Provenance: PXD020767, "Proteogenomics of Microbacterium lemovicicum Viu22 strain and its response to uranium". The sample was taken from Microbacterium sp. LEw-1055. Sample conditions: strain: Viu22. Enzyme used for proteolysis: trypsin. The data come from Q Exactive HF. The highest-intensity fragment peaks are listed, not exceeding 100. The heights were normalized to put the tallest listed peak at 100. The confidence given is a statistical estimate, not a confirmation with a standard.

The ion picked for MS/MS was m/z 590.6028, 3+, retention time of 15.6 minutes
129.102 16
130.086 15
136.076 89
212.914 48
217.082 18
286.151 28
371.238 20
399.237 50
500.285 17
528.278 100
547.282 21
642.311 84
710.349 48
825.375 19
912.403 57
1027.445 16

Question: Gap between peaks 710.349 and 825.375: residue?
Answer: Measured gap 115.026 versus residue mass 115.027: a match to aspartate (D).

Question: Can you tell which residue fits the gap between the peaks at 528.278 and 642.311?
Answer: Between the peaks lies a gap of 114.033, matching asparagine (N), for which the residue mass is 114.043.

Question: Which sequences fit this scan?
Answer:
1. REIENTDSDYDREK - 99%

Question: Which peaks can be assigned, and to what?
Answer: 528.278 (b4), 136.076 (immonium Y), 642.311 (b5), 912.403 (y7), 399.237 (b3), 710.349 (y5), 286.151 (b2), 547.282 (y4), 371.238 (a3), 825.375 (y6), 217.082 (int TD), 500.285 (a4), 1027.445 (y8), 129.102 (y1-H2O), 130.086 (y1-NH3)

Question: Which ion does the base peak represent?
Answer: m/z 528.278: b4, the first 4 residues (REIE), charge 1+.

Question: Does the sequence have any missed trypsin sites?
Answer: Missed cleavages: 2; C-terminal to R1 and R12.

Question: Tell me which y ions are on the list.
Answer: y4, y5, y6, y7 and y8.

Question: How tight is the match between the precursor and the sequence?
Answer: The error is +0.1 ppm, given a calculated m/z of 590.6027.